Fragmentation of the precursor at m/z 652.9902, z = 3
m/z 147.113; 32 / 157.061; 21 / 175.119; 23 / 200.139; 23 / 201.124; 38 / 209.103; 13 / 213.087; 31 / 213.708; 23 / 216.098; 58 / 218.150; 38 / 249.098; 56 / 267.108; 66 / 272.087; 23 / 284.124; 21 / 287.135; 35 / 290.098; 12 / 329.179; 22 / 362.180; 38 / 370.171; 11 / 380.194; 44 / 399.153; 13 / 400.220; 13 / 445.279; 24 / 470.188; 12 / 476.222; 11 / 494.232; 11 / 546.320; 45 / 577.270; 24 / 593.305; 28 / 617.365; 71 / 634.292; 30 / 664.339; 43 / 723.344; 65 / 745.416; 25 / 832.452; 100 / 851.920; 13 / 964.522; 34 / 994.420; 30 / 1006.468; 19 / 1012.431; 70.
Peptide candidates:
  EHLNTGASSDISQATNIAK, 0.99
Modified residues: none; Formula: C80H133N25O32; Monoisotopic mass: 1955.9548 Da; Precursor error: -3.1 ppm; Bond coverage: 12 of 18; From protein: ATP-dependent zinc metalloprotease FtsH (ftsH, A0A1I7MZQ3); Location: 491-509; Measured neutral mass: 1955.949 Da; Residues whose order the peaks leave open: E1-H2, T5-A7, S8-D10, N16-I17
Marked peaks: y1 at 147.113, y2-H2O at 200.139, y2-NH3 at 201.124, internal NT at 216.098, y2 at 218.150, b2-H2O at 249.098, b2 at 267.108, internal SSD-H2O at 272.087, internal SQA at 287.135, internal SSD at 290.098, b7++ at 362.180, b3 at 380.194, internal ISQA at 400.220, y4 at 445.279, b4-H2O at 476.222, b4 at 494.232, y5 at 546.320, b5-H2O at 577.270, y6 at 617.365, b6-H2O at 634.292, b7 at 723.344, y7 at 745.416, y8 at 832.452, b10-H2O at 994.420, b10 at 1012.431

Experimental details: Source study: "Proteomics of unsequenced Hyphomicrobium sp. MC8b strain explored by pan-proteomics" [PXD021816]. This one is from Hyphomicrobium sp. MC8b. Differential label-free shotgun proteomics of the unsequenced dichloromethane-degrading bacterium Hyphomicrobium sp. MC8b grown with dichloromethane or methanol as sole carbon source (five biological replicates each in the study), searched against a pan-proteome database of 13 Hyphomicrobium genomes. The aim was to identify proteins needed for dichloromethane degradation, notably the DcmA dehalogenase. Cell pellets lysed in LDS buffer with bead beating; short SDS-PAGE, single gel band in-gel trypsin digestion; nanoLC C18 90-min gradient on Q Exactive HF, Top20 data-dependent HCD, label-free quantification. Experimental condition: strain: MC8b; material: cells; medium: mineral minimal medium; time: exponential phase; genome: PRJEB40967. Proteins were subjected to digestion with trypsin. Acquisition instrument: Q Exactive HF.